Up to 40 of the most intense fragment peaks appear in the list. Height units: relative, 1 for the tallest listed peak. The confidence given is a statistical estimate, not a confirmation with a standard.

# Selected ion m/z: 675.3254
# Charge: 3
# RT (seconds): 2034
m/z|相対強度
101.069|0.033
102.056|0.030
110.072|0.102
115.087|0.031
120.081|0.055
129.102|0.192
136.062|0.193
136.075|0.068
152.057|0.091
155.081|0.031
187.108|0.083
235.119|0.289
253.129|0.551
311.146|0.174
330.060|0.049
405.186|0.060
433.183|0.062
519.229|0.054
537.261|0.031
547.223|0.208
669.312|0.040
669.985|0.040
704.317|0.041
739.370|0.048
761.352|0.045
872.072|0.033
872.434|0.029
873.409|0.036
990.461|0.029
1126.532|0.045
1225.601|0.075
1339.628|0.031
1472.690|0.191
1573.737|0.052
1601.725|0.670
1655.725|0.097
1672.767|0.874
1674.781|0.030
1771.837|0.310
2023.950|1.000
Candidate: [Gln->pyro-Glu]-QPSHNPSSRVVNGEEAVPH (probable, 90%)
Mods: cyclisation to pyroglutamate on the N-terminus
Formula: C85H130N28O30
Bonds covered: 7 of 18
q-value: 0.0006
Order not fixed by the main ion series: Q1-H4, P6-V10, V11-E14, P18-H19
What each peak is: 253.129 (y2), 739.370 (y14^2+), 433.183 (b4), 547.223 (b5), 537.261 (b10^2+), 1472.690 (b14), 1601.725 (b15), 1672.767 (b16), 1771.837 (b17), 235.119 (y2-H2O), 1655.725 (b16-NH3), 405.186 (a4), 519.229 (a5), 1573.737 (a15), 669.312 (precursor-H2O^3+), 2023.950 (precursor), 102.056 (immonium E), 110.072 (immonium H)

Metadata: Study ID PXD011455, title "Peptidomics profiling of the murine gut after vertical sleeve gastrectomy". The sample was sourced from Mus musculus. Sample conditions: extract: 80% acetonitrile supernatant, HLB solid phase extraction, reduced and alkylated peptides. The peptides were not produced by a protease digestion step. Data were collected on Q Exactive.